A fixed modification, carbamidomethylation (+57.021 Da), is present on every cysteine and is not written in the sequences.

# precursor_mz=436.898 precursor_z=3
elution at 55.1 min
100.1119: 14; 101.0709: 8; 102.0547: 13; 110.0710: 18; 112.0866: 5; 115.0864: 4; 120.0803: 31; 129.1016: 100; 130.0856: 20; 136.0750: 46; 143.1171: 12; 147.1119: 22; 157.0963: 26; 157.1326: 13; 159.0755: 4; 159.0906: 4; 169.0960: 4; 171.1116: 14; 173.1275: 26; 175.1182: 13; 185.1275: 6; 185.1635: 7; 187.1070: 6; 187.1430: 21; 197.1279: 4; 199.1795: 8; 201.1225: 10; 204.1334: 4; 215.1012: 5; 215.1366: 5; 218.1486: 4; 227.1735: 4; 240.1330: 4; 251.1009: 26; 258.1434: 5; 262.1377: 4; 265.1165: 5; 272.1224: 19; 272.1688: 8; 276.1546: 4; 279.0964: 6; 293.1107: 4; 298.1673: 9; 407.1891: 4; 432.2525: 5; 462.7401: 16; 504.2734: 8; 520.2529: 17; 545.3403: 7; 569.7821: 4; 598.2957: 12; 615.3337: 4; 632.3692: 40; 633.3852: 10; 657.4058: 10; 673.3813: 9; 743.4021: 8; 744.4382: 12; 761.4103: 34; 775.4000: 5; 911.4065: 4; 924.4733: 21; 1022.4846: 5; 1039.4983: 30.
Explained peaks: 102.0547 immonium E, 112.0866 immonium R-NH3, 129.1016 y_1-H2O, 130.0856 y_1-NH3, 136.0750 immonium Y, 143.1171 a_2, 147.1119 y_1, 171.1116 b_2, 258.1434 y_2-H2O, 272.1224 int(GVD), 276.1546 y_2, 432.2525 y_3, 462.7401 y_7++, 520.2529 y_8++, 545.3403 y_4, 569.7821 y_9++, 598.2957 y_10++, 632.3692 y_5, 743.4021 y_6-H2O, 761.4103 y_6, 924.4733 y_7, 1039.4983 y_8
Best hit: IGVDYESLREK
How sure: firm, 99%
PTMs: none
Theoretical neutral mass: 1307.6721 Da
Explained intensity: 54%
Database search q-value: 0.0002
Neutral mass: 1307.672 Da

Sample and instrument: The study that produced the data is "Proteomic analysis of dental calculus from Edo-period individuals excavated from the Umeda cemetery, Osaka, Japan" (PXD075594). Recorded for this sample: organism: Homo sapiens; material: dental calculus (archaeological). Proteolysis: trypsin. Recorded with HCD fragmentation (instrument: Q Exactive Plus).